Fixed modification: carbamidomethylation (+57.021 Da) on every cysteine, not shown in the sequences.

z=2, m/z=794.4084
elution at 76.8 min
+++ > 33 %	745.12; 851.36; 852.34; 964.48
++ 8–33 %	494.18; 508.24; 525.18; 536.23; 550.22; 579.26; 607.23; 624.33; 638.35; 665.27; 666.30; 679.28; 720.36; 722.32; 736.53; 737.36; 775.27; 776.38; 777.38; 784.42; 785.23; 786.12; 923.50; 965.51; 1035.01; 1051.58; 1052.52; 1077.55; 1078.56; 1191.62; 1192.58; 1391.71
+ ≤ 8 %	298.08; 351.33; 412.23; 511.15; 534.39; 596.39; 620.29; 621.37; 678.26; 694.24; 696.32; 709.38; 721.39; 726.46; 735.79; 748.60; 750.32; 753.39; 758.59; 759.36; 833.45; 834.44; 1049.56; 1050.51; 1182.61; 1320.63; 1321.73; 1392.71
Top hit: VPAENLLGEEGQGFK, almost certain
Modifications: none; Matched intensity: 66%; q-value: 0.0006; Observed mass: 1586.802 Da; Order not fixed by the main ion series: G8-E9, G11-Q12, G13-K15
Annotated peaks: y8 851.36 | y14 2+ 745.12 | y9 964.48 | y8 isotope 852.34 | b8-H2O 776.38 | y9 isotope 965.51 | y5 536.23 | y6 665.27 | y10 1077.55 | b7 737.36 | y11 1191.62 | b6 624.33 | y6 isotope 666.30 | b10 1052.52 | y13 1391.71 | y11 isotope 1192.58 | b7-NH3 720.36 | y10 isotope 1078.56 | b6-NH3 607.23 | b5-NH3 494.18 | b9 923.50 | y8-NH3 834.44 | y13 isotope 1392.71 | y3 351.33 | y13 2+ 696.32 | b5 511.15 | y8-H2O 833.45 | a7 709.38 | y12 isotope 1321.73 | y12 1320.63

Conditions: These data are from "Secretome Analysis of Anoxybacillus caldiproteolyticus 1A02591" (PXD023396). The material is from Thermaerobacillus caldiproteolyticus. Recorded for this sample: strain: 1A02591; material: culture supernatant (secretome); medium: casein medium (0.3% casein, 0.2% yeast extract, artificial seawater, pH 7.5); time: 12 h growth at 55°C; extract: TCA/acetone precipitated proteins, trypsin digest; genome: JAEILW000000000. The digest was prepared with trypsin. Measured on LTQ Orbitrap Elite (CID). Fragment m/z values are accurate only to about 0.5.